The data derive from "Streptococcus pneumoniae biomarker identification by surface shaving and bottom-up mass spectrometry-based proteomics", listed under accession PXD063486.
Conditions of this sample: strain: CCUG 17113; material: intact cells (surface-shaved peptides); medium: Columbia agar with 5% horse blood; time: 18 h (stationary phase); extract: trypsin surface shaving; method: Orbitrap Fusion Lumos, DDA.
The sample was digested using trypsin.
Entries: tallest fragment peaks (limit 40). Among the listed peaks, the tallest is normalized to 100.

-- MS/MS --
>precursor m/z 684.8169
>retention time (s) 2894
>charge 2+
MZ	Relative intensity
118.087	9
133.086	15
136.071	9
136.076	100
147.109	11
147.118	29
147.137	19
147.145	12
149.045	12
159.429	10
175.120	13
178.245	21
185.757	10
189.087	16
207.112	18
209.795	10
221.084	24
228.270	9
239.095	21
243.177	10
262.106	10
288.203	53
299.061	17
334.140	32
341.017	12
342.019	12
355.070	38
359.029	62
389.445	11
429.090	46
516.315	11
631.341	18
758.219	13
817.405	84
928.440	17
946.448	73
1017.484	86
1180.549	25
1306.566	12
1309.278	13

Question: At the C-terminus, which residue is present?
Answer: Arginine (R).

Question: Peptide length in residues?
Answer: 12 residues in total.

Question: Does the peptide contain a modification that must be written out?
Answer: No modifications to list.

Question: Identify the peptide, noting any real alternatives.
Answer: TSYAEGEDLDLR
Match probability: 99%

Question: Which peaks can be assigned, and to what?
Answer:
136.076: Imm-Y
1017.484: y9
817.405: y7
946.448: y8
288.203: y2
334.140: b3-H2O
1180.549: y10
631.341: y5
928.440: y8-H2O
189.087: b2
175.120: y1
516.315: y4

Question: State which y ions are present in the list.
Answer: y1, y2, y4, y5, y7, y8, y9 and y10.